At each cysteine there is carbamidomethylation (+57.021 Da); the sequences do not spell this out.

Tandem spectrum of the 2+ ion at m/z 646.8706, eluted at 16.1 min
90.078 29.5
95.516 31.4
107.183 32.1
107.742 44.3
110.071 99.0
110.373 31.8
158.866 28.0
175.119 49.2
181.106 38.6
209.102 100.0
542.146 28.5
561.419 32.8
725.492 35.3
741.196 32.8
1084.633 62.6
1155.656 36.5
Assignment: HAEETPLVLKR, 90%
Molecular formula: C57H97N17O17; Calculated mass: 1291.7248 Da; Precursor mass error: +1.4 ppm; Bonds covered: 4 of 10; Protein match: 26S proteasome regulatory subunit RPN2 (ASPBRDRAFT_605661, A0A1L9UHK3); Species: Aspergillus brasiliensis; Neutral mass: 1291.727 Da
Peak assignments:
90.078 29.5 unknown
95.516 31.4 unknown
107.183 32.1 unknown
107.742 44.3 unknown
110.071 99.0 imm. H
110.373 31.8 unknown
158.866 28.0 unknown
175.119 49.2 y1+
181.106 38.6 a2+
209.102 100.0 b2+
542.146 28.5 unknown
561.419 32.8 unknown
725.492 35.3 y6+
741.196 32.8 unknown
1084.633 62.6 y9+
1155.656 36.5 y10+

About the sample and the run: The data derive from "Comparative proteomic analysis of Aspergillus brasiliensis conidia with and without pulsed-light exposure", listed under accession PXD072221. Species of origin: Aspergillus brasiliensis CBS 101740. The sample: strain: CBS 101740; material: conidia; treatment: pulsed light; dose: 1.24 J/cm2. Proteins were digested with trypsin. MS/MS acquired on Q Exactive HF.